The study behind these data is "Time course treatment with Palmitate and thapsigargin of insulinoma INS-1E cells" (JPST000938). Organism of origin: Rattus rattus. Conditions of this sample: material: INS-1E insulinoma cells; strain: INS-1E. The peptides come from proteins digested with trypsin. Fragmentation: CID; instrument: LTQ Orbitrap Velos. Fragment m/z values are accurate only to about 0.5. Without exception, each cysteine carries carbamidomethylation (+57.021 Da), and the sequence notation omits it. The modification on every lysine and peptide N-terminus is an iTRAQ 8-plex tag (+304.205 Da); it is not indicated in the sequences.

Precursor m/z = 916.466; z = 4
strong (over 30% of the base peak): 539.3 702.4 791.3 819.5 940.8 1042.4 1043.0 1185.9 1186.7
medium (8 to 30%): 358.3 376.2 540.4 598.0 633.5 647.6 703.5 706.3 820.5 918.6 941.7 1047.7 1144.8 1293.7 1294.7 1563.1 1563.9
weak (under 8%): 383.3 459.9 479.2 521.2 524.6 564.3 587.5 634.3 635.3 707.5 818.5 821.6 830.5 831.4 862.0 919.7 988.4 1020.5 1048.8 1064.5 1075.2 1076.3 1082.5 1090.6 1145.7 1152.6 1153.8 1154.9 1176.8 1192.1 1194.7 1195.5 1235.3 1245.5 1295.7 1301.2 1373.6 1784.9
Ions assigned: 539.3 y5 | 702.4 y6 | 830.5 y7 | 1064.5 y9 | 1185.9 y18^2 | 1235.3 y19^2 | 564.3 b3 | 635.3 b4 | 706.3 b5 | 819.5 b6 | 918.6 b7 | 1047.7 b8 | 1194.7 b9 | 598.0 b9^2 | 1293.7 b10 | 647.6 b10^2 | 940.8 b13^2 | 1192.1 b17^2 | 1563.1 b23^2 | 540.4 y5 M+1 | 703.5 y6 M+1 | 707.5 b5 M+1 | 820.5 b6 M+1 | 919.7 b7 M+1 | 1048.8 b8 M+1 | 1195.5 b9 M+1 | 1294.7 b10 M+1
Peptide matches: {"SGDAAIVEM[+15.9949]VPGKPM[+15.9949]CVESFSQYPPLGR": "99%"}
Intensity explained: 57% | Bond coverage: 14 of 27 | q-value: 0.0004 | Measured neutral mass: 3661.835 Da | Order not shown by the fragments: S1-D3, P11-K13, P14-V17, E18-S19, F20-S21, P24-R28